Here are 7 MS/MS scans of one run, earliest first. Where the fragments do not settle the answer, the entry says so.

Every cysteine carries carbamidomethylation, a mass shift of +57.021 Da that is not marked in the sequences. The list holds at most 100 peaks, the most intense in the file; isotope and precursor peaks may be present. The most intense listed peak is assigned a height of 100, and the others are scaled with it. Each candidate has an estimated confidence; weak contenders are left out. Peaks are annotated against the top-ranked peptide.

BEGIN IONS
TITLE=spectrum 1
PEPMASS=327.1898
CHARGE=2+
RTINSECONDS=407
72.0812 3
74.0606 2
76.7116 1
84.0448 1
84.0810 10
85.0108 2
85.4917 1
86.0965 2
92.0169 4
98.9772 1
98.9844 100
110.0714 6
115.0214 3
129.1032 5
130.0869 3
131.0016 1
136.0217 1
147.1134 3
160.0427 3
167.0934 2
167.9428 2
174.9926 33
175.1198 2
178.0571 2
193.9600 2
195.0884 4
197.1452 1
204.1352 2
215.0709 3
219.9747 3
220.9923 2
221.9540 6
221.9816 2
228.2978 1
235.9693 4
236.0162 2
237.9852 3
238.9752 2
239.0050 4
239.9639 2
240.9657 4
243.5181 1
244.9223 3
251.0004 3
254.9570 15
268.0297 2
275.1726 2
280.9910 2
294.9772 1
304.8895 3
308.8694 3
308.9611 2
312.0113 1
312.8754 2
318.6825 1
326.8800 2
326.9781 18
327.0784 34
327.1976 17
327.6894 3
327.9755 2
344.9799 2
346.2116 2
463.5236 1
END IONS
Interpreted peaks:
147.1134  y1+
204.1352  y2+
275.1726  y3+
346.2116  y4+
195.0884  b2+
129.1032  y1-H2O+
130.0869  y1-NH3+
167.0934  a2+
84.0810  K-NH3 immonium
86.0965  L/I immonium
110.0714  H immonium
Possible sequences:
1) GHIAAGK 0.80
2) something else 0.20

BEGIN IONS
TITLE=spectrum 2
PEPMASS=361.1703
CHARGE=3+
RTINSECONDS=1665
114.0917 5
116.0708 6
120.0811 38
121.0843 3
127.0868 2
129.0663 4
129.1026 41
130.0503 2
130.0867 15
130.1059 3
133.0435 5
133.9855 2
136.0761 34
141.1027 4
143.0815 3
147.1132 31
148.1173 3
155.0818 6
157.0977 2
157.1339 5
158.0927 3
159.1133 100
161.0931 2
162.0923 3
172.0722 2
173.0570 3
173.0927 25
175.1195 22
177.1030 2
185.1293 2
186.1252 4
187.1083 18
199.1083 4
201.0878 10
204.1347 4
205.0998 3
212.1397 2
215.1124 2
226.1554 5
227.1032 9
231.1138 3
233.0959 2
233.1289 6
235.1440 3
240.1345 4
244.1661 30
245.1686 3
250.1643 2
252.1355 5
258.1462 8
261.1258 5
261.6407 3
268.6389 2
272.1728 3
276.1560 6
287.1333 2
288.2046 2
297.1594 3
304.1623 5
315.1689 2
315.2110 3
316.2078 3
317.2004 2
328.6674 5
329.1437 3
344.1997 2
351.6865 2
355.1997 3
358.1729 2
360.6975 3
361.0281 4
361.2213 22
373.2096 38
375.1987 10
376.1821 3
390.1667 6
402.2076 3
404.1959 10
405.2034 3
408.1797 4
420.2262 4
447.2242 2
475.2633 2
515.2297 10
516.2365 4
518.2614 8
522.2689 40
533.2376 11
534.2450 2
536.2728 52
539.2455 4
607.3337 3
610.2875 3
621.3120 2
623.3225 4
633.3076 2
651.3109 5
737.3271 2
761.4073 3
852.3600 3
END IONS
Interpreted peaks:
147.1132  y1+
244.1661  y2+
404.1959  y3+
533.2376  y4+
737.3271  y6+
852.3600  y7+
173.0927  b3++
129.1026  y1-H2O+
130.0867  y1-NH3+
226.1554  y2-H2O+
515.2297  y4-H2O+
212.1397  b2-H2O+
120.0811  F immonium
133.0435  C(cam) immonium
121.0843  F immonium 13C
130.1059  y1-H2O+ 13C
148.1173  y1+ 13C
245.1686  y2+ 13C
405.2034  y3+ 13C
516.2365  y4-H2O+ 13C
534.2450  y4+ 13C
Possible sequences:
1) TKDGFECPK 0.85
2) something else 0.15

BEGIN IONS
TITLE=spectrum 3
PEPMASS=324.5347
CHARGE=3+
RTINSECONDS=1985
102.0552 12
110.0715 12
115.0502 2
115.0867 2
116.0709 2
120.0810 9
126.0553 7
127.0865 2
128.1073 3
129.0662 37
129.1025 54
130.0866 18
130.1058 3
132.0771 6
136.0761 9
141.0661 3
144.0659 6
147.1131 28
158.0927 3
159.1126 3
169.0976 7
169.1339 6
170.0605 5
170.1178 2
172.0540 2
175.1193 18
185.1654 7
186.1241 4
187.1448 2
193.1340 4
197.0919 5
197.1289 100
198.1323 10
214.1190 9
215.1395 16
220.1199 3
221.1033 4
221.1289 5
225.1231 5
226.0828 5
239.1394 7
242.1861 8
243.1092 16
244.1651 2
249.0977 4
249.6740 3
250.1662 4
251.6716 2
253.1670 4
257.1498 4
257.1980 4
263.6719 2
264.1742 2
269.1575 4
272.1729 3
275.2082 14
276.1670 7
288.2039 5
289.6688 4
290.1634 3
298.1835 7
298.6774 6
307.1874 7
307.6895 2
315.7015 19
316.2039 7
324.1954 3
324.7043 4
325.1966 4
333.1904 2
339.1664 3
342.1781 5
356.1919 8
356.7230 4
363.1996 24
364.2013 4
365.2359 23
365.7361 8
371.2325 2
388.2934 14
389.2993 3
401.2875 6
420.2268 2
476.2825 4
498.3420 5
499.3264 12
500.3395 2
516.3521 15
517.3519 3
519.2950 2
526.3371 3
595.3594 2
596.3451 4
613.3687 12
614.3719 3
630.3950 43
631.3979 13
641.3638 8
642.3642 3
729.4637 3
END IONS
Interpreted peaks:
147.1131  y1+
275.2082  y2+
388.2934  y3+
516.3521  y4+
630.3950  y5+
315.7015  y5++
729.4637  y6+
365.2359  y6++
129.1025  y1-H2O+
130.0866  y1-NH3+
257.1980  y2-H2O+
498.3420  y4-H2O+
499.3264  y4-NH3+
250.1662  y4-NH3++
613.3687  y5-NH3+
307.1874  y5-NH3++
356.7230  y6-NH3++
225.1231  b2-H2O+
102.0552  a1+
215.1395  a2+
342.1781  VNQ internal
356.1919  NQL internal
130.1058  y1-H2O+ 13C
307.6895  y5-NH3++ 13C
316.2039  y5++ 13C
365.7361  y6++ 13C
389.2993  y3+ 13C
517.3519  y4+ 13C
614.3719  y5-NH3+ 13C
631.3979  y5+ 13C
Possible sequences:
1) EIVNQLKK 0.98

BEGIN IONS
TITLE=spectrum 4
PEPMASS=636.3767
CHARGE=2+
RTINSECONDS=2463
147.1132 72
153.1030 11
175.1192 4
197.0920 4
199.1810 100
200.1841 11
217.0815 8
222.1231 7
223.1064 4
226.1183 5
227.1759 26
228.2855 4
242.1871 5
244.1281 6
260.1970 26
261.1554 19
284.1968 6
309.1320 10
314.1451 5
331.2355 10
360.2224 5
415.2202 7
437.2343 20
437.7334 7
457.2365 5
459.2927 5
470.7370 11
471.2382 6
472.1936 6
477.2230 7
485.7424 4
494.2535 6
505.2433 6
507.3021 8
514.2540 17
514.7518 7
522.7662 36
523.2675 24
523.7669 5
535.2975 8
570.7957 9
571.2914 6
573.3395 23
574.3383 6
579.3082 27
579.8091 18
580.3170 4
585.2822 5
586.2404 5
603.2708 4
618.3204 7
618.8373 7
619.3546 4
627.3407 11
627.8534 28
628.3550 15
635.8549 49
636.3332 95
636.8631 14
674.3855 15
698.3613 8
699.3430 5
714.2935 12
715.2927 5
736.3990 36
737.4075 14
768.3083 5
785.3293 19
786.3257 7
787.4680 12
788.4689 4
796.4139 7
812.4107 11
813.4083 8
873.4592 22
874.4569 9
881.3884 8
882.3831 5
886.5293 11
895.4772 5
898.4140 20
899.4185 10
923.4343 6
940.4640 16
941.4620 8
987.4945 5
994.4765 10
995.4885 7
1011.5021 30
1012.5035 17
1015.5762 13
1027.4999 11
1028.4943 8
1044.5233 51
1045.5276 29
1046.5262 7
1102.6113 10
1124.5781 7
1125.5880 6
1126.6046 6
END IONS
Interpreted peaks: none made
Possible sequences: unassigned
Some peaks fit a peptide that may have been co-isolated: LIGNHYNQALK, charge 2, m/z 635.85; its peaks: y1+ 147.1132, b2+ 227.1759, y2+ 260.1970, b3+ 284.1968, y3+ 331.2355, y4+ 459.2927, b5+ 535.2975, y5+ 573.3395, b6+ 698.3613, y6+ 736.3990, b7+ 812.4107, y7+ 873.4592, b8+ 940.4640, y8+ 987.4945, b9+ 1011.5021, y9+ 1044.5233, b10+ 1124.5781

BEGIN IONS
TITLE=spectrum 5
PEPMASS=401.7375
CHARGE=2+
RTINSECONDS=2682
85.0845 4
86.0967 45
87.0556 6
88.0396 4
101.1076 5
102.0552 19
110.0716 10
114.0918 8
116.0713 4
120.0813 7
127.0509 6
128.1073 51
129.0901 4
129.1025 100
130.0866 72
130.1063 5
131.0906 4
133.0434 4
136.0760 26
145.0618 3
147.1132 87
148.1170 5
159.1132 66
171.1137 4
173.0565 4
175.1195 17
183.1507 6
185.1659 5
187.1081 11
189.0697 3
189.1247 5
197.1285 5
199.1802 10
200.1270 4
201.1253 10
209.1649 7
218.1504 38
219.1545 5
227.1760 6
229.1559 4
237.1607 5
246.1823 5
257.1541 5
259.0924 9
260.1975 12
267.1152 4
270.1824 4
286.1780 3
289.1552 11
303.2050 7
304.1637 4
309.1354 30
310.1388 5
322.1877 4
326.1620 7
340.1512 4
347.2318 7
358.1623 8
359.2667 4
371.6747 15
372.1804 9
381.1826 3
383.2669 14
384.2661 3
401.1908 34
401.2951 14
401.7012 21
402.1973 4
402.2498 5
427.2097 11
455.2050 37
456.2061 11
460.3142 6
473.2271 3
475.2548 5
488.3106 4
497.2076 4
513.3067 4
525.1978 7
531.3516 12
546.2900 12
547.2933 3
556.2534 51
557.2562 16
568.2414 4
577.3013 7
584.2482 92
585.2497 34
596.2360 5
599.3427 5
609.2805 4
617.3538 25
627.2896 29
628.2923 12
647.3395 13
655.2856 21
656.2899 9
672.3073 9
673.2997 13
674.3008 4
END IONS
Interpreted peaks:
147.1132  y1+
246.1823  y2+
347.2318  y3+
460.3142  y4+
531.3516  y5+
173.0565  b2+
129.1025  y1-H2O+
130.0866  y1-NH3+
229.1559  y2-NH3+
145.0618  a2+
86.0967  L/I immonium
88.0396  D immonium
101.1076  K immonium
130.1063  y1-H2O+ 13C
131.0906  y1-NH3+ 13C
148.1170  y1+ 13C
Possible sequences:
1) GDVAITVK 0.90

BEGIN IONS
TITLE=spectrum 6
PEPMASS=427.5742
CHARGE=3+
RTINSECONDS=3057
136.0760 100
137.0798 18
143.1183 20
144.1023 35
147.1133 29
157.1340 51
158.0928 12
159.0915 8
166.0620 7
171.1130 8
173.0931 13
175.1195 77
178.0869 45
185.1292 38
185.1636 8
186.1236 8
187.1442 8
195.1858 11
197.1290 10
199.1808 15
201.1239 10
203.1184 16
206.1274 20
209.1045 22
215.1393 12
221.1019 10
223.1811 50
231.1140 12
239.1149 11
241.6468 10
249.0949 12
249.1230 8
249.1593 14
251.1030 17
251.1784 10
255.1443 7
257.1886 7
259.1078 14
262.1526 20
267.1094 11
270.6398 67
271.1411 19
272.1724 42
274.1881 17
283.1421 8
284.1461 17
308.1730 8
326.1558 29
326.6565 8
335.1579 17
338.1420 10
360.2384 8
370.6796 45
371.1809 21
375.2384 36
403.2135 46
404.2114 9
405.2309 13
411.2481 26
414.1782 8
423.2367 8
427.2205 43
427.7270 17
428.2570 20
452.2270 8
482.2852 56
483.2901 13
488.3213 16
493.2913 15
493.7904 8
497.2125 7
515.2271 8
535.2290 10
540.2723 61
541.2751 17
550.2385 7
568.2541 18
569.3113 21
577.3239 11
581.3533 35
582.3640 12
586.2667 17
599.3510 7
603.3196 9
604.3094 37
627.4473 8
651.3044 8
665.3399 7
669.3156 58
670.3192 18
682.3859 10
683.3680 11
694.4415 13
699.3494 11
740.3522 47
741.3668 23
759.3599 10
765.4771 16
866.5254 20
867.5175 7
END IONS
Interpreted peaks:
175.1195  y1+
262.1526  y2+
375.2384  y3+
488.3213  y4+
201.1239  b2+
452.2270  b4+
665.3399  b6+
158.0928  y1-NH3+
599.3510  y5-NH3+
Possible sequences:
1) LSHNVNQLLSR 0.90

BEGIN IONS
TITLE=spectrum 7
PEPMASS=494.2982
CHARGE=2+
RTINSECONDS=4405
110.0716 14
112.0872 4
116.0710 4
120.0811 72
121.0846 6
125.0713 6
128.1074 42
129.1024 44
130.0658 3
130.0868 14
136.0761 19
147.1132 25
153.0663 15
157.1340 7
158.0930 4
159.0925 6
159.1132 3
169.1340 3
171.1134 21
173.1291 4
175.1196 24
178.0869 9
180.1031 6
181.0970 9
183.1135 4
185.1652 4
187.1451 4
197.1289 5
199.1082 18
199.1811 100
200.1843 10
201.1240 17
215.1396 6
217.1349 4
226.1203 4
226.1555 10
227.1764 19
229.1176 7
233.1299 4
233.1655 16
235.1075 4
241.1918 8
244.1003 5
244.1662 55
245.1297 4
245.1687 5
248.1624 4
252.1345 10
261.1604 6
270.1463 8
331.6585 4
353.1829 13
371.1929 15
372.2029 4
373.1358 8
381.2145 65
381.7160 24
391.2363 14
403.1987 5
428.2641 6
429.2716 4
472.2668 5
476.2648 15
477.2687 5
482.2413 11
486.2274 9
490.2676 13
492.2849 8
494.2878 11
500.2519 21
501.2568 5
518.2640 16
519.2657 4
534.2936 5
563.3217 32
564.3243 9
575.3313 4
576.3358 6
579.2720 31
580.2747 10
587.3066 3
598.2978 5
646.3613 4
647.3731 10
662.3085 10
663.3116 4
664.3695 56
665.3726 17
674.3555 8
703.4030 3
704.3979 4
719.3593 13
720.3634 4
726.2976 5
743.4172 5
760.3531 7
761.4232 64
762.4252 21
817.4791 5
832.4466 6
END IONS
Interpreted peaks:
147.1132  y1+
244.1662  y2+
391.2363  y3+
492.2849  y4+
563.3217  y5+
664.3695  y6+
761.4232  y7+
381.2145  y7++
227.1764  b2+
129.1024  y1-H2O+
130.0868  y1-NH3+
226.1555  y2-H2O+
646.3613  y6-H2O+
743.4172  y7-H2O+
199.1811  a2+
171.1134  PT-CO internal
181.0970  PT-H2O internal
199.1082  PT internal
217.1349  FP-CO internal
245.1297  FP internal
252.1345  PTA-H2O internal
270.1463  PTA internal
371.1929  PTAT internal
518.2640  PTATF internal
120.0811  F immonium
121.0846  F immonium 13C
200.1843  a2+ 13C
245.1687  y2+ 13C
381.7160  y7++ 13C
519.2657  PTATF internal 13C
564.3243  y5+ 13C
665.3726  y6+ 13C
762.4252  y7+ 13C
Possible sequences:
1) LLPTATFPK 0.99

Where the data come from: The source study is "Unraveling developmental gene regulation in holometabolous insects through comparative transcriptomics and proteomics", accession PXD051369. The sample comes from Bombyx mori. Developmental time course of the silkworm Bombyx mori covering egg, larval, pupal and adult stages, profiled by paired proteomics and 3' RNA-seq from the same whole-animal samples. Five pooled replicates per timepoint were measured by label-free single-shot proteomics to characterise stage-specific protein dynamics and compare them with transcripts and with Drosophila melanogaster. Cryo-milled whole animals lysed in LDS/DTT, short NuPAGE gel run, in-gel trypsin digestion, C18 StageTips; 50 cm C18 nanoLC, Orbitrap Exploris 480, positive mode, top-20 DDA; MaxQuant LFQ. Proteolytic enzyme: trypsin. The peptide ions were fragmented by HCD; the mass spectrometer was Orbitrap Exploris 480.